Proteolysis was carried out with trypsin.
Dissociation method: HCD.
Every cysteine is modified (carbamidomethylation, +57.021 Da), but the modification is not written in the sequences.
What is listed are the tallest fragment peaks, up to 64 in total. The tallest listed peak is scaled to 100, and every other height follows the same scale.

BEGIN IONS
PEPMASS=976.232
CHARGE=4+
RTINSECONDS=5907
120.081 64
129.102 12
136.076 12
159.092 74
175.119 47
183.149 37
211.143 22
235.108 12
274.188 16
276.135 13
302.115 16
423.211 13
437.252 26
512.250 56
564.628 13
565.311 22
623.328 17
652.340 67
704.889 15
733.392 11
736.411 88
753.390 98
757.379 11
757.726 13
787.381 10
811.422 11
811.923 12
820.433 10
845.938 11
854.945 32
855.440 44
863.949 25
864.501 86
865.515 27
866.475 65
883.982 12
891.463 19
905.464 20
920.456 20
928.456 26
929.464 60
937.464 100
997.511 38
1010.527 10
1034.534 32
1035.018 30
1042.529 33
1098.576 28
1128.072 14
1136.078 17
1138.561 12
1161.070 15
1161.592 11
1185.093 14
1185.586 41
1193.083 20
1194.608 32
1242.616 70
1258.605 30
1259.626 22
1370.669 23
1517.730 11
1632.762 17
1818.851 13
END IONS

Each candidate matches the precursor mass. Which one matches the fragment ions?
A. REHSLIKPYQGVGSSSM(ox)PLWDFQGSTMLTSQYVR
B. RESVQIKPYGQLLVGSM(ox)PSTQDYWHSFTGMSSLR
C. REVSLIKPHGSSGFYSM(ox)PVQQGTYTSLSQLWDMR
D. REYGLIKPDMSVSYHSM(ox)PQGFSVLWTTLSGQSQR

A. Count of matched b and y ions: 27 for A, 1 for B, 1 for C and 1 for D.

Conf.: confident, 99%
Assignments: [(937.464, "b17(2+)"), (753.390, "y6"), (736.411, "b6"), (864.501, "b7"), (159.092, "immonium W"), (1242.616, "y11"), (652.340, "y5"), (866.475, "y7"), (120.081, "immonium F"), (512.250, "internal PLWD"), (175.119, "y1"), (855.440, "b16-17(2+)"), (1185.586, "y10"), (997.511, "y8"), (183.149, "internal PL-28"), (1042.529, "b19(2+)"), (854.945, "b16-18(2+)"), (1098.576, "y9"), (437.252, "y3"), (928.456, "b17-18(2+)"), (863.949, "b16(2+)"), (1370.669, "y12"), (565.311, "y4"), (211.143, "internal PL"), (1193.083, "b21(2+)"), (1632.762, "y14"), (623.328, "b5"), (302.115, "internal WD"), (274.188, "y2"), (704.889, "b12(2+)"), (423.211, "b3"), (1818.851, "y15"), (276.135, "internal FQ"), (136.076, "immonium Y"), (811.923, "b15-17(2+)"), (733.392, "b13(2+)"), (1517.730, "y13"), (811.422, "b15-18(2+)"), (757.379, "b20(3+)"), (820.433, "b15(2+)"), (787.381, "internal PLWDFQ")]